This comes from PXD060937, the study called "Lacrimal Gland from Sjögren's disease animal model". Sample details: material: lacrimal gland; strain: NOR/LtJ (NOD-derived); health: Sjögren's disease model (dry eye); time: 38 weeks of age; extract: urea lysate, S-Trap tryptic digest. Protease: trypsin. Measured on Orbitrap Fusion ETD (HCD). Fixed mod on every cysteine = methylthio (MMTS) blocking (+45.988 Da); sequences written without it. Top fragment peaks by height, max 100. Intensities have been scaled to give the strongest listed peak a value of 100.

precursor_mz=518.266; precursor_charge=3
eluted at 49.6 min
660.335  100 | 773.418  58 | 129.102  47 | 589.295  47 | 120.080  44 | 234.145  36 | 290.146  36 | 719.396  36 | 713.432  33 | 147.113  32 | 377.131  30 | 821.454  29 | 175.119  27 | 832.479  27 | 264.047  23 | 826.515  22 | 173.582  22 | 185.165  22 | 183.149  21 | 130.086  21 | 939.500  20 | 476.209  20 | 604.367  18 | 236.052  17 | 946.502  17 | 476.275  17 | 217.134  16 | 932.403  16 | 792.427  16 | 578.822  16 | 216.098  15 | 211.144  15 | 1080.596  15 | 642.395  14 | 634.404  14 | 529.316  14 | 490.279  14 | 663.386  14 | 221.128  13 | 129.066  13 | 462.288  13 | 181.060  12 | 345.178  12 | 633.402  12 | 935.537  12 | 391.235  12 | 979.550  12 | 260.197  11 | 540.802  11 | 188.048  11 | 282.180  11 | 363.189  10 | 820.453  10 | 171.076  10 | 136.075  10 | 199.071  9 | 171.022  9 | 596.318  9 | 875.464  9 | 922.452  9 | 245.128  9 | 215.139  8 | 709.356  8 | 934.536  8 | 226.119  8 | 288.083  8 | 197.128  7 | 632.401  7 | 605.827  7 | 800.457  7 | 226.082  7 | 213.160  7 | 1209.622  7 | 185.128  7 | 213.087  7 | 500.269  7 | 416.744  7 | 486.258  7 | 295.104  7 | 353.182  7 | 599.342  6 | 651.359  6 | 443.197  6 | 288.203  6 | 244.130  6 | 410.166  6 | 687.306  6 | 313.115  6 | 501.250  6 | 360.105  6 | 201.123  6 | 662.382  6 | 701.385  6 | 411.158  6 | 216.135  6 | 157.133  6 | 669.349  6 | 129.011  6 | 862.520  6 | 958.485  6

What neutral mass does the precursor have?
The neutral mass is 1551.776 Da, from (m/z − 1.00728) × 3.

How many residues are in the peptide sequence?
Peptide length = 13 residues.

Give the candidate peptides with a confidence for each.
TNQETFLDKIESK
Conf.: 0.99

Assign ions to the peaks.
147.113 y1 +K, 234.145 y2 +S, 363.189 y3 +E, 476.275 y4 +I, 604.367 y5 +K, 719.396 y6 +D, 832.479 y7 +L, 416.744 y7++, 979.550 y8 +F, 490.279 y8++, 1080.596 y9 +T, 540.802 y9++, 669.349 y11++ +QE, 216.098 b2 +TN, 660.335 b11++, 129.102 y1-H2O, 130.086 y1-NH3, 216.135 y2-H2O, 345.178 y3-H2O, 173.582 y3-NH3++, 701.385 y6-H2O, 596.318 y10-H2O++, 199.071 b2-NH3, 932.403 b8-NH3, 486.258 internal-DKIE, 120.080 imm. F
Likely also present: NCLALADDR/2 at m/z 518.73, with 175.119 y1, 264.047 b2, 290.146 y2, 377.131 b3, 476.209 y4, 589.295 y5, 773.418 y7